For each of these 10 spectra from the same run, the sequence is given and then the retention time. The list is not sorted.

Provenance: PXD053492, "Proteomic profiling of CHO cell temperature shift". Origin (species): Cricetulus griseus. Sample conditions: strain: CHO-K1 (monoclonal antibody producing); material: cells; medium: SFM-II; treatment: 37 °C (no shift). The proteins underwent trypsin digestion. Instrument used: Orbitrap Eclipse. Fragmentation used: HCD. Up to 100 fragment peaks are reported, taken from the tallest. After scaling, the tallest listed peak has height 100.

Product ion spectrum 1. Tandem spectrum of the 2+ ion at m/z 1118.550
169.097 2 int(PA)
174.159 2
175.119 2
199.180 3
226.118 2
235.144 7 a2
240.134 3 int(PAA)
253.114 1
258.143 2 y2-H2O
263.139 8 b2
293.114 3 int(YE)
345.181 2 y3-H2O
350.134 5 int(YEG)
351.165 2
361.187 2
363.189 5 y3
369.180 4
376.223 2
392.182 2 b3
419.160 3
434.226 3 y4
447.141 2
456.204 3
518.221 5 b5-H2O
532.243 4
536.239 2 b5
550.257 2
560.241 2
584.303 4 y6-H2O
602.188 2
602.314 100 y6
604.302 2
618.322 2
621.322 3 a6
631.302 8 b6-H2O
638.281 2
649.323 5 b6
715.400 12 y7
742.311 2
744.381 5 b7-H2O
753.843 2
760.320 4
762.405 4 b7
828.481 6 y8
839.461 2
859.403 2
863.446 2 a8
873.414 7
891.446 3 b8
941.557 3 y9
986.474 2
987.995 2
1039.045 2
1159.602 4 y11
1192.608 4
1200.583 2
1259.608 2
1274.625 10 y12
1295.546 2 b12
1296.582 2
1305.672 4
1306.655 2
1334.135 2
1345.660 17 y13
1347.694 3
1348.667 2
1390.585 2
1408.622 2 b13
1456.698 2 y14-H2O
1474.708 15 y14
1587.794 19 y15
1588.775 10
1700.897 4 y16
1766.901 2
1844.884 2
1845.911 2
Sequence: VYEGSILEADCDILIPAASEK [confident, 99%]
RT (min): 120.4

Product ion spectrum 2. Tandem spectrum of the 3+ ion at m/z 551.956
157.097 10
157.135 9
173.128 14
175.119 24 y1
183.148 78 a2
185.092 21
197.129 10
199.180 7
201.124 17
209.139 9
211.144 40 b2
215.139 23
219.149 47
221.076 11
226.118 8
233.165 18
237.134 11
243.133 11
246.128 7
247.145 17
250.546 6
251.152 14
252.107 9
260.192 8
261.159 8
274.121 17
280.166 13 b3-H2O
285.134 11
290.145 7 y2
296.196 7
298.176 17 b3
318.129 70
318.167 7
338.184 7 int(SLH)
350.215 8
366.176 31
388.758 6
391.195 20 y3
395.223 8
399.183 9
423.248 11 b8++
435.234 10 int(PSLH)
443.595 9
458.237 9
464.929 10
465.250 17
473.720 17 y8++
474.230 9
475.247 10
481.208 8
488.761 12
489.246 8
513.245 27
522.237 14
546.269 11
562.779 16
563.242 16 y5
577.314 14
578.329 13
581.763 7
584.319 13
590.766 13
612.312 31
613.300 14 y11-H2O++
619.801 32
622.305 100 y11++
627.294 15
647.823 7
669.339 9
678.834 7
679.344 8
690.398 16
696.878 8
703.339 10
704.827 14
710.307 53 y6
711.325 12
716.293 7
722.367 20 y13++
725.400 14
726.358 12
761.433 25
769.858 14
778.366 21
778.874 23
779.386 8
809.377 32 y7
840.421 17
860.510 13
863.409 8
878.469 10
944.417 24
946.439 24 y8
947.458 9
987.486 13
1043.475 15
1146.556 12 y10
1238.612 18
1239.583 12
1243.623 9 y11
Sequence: PLSLPSLHVFGDTDR [confident, 99%]
RT (min): 95.2

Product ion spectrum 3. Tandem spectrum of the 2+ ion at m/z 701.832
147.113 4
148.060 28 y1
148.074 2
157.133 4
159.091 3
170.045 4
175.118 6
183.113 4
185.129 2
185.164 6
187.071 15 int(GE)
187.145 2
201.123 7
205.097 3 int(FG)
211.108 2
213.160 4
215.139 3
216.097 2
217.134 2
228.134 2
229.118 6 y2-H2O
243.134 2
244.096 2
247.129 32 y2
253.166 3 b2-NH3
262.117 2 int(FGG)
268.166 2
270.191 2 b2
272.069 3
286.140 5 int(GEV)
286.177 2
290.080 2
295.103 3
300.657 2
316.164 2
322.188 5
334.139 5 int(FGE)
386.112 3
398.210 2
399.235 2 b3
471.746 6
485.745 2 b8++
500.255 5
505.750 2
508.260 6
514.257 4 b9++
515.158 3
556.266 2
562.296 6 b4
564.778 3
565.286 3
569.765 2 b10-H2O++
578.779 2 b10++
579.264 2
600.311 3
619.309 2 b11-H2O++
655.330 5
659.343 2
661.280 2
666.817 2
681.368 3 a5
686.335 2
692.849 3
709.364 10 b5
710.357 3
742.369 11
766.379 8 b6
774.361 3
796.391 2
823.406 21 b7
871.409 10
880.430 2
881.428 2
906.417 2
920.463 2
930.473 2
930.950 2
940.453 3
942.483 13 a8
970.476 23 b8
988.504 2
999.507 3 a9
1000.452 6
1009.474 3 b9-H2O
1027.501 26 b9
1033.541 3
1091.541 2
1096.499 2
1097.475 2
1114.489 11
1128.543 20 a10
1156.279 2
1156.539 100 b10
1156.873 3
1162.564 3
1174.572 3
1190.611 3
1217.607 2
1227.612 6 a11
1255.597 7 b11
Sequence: IREYFGGFGEVE [confident, 99%]
RT (min): 87.0

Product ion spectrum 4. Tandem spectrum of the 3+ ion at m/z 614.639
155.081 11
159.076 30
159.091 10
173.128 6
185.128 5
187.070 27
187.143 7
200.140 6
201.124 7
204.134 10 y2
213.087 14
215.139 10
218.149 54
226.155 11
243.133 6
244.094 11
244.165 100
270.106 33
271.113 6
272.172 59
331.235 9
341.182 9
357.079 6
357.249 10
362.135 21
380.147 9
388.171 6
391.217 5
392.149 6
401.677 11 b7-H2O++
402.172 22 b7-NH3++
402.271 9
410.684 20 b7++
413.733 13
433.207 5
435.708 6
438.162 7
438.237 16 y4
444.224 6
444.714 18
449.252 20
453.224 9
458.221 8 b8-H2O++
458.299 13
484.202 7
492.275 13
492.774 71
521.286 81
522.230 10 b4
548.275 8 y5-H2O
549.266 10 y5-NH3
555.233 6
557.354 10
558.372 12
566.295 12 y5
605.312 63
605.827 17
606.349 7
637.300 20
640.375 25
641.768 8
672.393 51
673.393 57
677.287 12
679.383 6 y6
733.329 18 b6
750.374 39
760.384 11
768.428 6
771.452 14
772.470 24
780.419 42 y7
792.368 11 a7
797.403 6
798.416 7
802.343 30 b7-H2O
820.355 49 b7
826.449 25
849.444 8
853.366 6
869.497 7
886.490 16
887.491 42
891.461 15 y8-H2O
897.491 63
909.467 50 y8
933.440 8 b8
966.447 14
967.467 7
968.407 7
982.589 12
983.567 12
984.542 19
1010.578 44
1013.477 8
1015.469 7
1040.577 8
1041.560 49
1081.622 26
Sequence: SYRDPNSIETLQSFGK [confident, 99%]
RT (min): 68.9

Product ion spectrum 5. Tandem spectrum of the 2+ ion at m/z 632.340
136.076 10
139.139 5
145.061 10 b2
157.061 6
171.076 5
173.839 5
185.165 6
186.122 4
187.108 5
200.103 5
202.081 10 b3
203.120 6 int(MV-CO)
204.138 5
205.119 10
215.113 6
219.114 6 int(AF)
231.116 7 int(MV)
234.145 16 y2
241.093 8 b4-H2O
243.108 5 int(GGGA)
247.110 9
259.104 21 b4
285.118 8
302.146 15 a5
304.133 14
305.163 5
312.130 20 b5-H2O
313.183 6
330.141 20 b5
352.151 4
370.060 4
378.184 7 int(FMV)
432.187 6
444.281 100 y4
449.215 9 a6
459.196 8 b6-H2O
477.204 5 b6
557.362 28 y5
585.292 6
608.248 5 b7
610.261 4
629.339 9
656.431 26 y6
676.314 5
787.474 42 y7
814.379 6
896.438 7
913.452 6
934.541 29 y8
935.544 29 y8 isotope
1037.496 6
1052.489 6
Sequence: SGGGAFMVLPLSK [confident, 99%]
RT (min): 93.8

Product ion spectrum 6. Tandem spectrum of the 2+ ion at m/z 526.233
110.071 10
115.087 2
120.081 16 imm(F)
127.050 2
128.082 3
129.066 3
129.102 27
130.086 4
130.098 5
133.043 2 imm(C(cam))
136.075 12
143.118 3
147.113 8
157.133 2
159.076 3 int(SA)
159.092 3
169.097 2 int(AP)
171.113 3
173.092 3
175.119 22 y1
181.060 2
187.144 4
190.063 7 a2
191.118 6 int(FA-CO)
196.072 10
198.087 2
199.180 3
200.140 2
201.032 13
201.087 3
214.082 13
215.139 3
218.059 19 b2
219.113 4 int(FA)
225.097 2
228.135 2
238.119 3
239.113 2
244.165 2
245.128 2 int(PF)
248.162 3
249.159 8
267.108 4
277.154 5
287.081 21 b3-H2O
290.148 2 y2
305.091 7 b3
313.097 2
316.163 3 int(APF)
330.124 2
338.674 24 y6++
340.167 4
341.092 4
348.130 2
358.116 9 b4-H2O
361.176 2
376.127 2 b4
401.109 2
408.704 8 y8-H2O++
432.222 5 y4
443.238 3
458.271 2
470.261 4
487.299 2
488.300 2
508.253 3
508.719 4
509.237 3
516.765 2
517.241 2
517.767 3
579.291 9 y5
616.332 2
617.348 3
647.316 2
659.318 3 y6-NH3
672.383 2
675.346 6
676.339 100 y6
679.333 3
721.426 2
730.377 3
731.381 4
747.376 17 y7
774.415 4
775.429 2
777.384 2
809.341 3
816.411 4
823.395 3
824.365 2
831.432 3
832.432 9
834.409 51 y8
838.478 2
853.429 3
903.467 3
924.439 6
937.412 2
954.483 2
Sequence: GC(+57.02)SAPFAADR [confident, 99%]
RT (min): 40.1

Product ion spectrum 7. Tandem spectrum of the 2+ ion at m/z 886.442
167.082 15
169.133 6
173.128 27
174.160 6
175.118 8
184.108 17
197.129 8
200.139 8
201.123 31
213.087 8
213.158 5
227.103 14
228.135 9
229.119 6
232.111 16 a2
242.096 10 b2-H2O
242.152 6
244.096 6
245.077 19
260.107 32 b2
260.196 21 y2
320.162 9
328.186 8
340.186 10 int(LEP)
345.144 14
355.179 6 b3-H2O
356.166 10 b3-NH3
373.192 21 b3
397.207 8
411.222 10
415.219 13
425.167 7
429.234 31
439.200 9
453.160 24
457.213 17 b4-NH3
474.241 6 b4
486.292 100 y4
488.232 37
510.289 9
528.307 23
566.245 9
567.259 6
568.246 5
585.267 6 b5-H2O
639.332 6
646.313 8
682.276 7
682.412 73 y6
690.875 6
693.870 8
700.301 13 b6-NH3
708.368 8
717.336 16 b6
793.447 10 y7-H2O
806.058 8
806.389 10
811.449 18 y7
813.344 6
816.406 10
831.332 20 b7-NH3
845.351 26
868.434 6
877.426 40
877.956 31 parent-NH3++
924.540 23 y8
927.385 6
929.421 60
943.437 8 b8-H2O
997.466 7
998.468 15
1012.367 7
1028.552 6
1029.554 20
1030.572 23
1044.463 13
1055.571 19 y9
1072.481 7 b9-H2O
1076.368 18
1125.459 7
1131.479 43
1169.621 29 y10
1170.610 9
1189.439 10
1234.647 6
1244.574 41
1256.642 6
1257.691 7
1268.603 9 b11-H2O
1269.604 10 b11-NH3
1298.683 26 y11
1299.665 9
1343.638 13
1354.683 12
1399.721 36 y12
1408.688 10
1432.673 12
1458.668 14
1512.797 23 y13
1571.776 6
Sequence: QMLTENMLEPVPELK [probable, 90%]
RT (min): 100.3

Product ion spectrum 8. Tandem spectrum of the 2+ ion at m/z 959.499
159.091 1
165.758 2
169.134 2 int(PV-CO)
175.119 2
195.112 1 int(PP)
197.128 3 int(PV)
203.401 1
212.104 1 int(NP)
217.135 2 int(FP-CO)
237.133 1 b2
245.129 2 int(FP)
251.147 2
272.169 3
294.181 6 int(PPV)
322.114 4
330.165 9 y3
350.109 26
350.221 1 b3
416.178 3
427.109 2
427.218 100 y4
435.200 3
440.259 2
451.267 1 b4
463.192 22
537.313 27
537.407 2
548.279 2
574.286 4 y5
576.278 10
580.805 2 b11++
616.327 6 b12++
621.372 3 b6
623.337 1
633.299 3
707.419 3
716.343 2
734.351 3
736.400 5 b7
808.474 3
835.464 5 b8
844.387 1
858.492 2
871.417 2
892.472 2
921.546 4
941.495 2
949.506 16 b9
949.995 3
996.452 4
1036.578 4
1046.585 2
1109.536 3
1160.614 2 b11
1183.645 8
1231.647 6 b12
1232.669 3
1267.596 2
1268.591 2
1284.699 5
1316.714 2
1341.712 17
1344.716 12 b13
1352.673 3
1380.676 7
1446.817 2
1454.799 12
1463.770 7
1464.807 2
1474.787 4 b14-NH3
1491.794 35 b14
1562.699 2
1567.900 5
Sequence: VHLTGIDVNPNALFPPVD [confident, 99%]
RT (min): 117.9

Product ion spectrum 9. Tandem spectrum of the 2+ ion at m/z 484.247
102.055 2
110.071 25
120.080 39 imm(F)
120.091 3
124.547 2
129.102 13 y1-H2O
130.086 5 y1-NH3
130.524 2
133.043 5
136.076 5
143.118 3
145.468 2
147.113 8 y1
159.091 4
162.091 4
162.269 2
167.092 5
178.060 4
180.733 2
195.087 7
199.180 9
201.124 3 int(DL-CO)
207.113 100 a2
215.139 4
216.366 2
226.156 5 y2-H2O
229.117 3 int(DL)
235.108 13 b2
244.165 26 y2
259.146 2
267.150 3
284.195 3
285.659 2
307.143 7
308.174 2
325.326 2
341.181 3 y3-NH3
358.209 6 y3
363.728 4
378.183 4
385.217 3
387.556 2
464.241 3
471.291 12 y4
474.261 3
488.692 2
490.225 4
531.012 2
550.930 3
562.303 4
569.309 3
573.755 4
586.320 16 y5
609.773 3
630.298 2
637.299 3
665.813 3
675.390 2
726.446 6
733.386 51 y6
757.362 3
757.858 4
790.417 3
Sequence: SFFDLNPK [confident, 99%]
RT (min): 81.9

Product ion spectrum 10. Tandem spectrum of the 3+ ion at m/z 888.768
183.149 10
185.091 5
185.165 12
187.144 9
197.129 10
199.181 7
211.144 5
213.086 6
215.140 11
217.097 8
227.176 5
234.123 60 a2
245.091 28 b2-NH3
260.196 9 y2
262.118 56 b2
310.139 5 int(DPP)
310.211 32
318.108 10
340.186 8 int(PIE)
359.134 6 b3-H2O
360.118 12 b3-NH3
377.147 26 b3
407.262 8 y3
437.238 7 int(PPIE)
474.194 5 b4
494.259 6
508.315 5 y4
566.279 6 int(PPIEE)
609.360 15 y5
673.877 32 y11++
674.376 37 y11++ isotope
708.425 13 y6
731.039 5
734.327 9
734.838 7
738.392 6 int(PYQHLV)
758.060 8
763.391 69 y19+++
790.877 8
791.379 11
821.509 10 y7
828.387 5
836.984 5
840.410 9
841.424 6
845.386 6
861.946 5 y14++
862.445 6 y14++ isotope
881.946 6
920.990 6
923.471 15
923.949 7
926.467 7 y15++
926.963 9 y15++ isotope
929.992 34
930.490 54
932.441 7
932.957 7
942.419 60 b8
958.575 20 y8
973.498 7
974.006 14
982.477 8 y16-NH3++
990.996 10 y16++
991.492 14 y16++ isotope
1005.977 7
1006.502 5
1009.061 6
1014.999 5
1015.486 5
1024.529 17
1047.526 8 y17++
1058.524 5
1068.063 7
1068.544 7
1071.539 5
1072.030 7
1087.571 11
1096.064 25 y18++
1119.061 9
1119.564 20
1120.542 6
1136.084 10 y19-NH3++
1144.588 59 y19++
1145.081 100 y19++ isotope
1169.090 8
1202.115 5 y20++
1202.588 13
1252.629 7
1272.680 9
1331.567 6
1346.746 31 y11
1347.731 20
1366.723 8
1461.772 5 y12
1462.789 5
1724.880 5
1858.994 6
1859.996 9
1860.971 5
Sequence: NFDPPIEEFNDPYQHLVTTFIK [confident, 99%]
RT (min): 122.7